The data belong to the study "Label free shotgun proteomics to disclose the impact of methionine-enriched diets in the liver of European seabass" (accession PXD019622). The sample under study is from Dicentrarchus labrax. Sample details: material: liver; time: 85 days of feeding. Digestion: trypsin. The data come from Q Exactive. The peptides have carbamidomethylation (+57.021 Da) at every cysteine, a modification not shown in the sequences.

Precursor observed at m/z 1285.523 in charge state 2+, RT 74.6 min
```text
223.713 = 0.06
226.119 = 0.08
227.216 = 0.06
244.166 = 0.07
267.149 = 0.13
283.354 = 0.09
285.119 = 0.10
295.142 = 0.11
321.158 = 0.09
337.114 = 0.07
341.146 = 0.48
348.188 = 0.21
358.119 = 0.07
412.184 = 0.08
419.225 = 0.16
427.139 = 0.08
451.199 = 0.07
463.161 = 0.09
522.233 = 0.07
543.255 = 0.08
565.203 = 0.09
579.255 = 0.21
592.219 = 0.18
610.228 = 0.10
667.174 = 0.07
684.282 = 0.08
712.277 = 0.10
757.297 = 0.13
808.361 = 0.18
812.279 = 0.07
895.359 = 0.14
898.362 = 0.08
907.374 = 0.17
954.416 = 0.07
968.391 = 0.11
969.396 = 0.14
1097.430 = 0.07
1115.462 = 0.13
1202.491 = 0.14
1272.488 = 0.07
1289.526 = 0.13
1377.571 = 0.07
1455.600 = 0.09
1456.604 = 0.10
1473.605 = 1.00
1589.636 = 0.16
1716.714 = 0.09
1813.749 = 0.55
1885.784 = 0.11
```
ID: FFSSGCAPGADPSSSFCTQCAGSGK
Confidence: very strong, 99%
Mods: only the fixed ones
Molecular formula: C106H156N30O39S3
Calculated mass: 2569.0308 Da
Backbone bonds with an ion: 11 of 24
Peak annotations:
| m/z | ion |
|---|---|
| 226.12 | internal-APG |
| 267.15 | a2 |
| 295.14 | b2 |
| 341.15 | internal-PGAD |
| 348.19 | y4 |
| 419.23 | y5 |
| 451.20 | b4-H2O |
| 579.26 | y6 |
| 757.30 | b7 |
| 808.36 | y8 |
| 907.37 | y18^2 |
| 968.39 | y9 |
| 1097.43 | b11 |
| 1115.46 | y10 |
| 1202.49 | y11 |
| 1272.49 | y12-NH3 |
| 1289.53 | y12 |
| 1473.61 | y14 |
| 1813.75 | y18 |